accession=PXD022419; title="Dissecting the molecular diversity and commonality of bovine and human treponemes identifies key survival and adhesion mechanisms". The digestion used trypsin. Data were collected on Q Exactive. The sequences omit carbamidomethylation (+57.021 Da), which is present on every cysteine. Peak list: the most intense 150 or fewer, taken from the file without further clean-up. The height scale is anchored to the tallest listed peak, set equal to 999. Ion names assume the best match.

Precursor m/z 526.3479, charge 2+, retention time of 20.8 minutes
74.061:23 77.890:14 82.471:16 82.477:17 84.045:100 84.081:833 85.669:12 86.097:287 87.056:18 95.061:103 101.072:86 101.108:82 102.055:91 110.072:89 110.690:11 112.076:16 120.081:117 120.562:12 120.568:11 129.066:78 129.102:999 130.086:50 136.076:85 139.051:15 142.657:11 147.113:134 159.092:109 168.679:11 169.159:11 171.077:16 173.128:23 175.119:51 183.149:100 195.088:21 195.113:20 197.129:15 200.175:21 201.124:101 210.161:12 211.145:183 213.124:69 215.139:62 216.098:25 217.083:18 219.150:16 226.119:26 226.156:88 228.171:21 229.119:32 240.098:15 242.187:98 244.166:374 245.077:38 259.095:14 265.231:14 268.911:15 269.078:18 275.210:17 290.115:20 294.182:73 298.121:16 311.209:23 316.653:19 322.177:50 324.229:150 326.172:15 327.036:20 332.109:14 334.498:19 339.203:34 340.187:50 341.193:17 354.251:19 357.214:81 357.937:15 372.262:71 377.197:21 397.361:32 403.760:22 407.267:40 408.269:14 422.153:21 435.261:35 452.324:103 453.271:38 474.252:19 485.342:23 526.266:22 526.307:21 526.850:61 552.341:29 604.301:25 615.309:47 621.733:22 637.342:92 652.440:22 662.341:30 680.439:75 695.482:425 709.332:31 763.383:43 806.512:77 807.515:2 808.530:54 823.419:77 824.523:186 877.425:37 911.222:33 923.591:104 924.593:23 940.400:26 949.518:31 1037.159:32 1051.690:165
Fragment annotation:
imm. E-H2O 84.045
imm. K-NH3 84.081
imm. L/I 86.097
a1+ 101.108
imm. E 102.055
y1-H2O+ 129.102
y1-NH3+ 130.086
y1+ 147.113
a2+ 200.175
b2-H2O+ 210.161
b2-NH3+ 211.145
y2-H2O+ 226.156
b2+ 228.171
y2+ 244.166
int. PLL 324.229
int. VEP 326.172
b3-H2O+ 339.203
b3-NH3+ 340.187
b3-NH3+ 13C 341.193
y3-H2O+ 354.251
b3+ 357.214
y3+ 372.262
y7-H2O++ 403.760
int. PLLK 452.324
int. EPLL 453.271
y4+ 485.342
a6+ 652.440
b6+ 680.439
y6+ 695.482
y7-H2O+ 806.512
y7-H2O+ 13C 807.515
b7+ 808.530
y7+ 824.523
y8+ 923.591
y8+ 13C 924.593
precursor+ 1051.690
Putative peptide: KVEPLLKPK (prob. 99%)
Mods: none
Molecular formula: C50H90N12O12
Monoisotopic mass: 1050.6801 Da
Matched intensity: 64%
Bond coverage: 7 of 8
Protein match: Nicotinate phosphoribosyltransferase (pncB, A0A0B7H075)
Observed mass: 1050.681 Da
Residues the ladder does not order: P4-L5
Looks chimeric with: AGSEDELNTEEEKK, charge 3, m/z 526.91; its peaks: b2+ 129.066, b3+ 216.098, y2+ 275.210, y5+ 662.341, y6+ 763.383, y7+ 877.425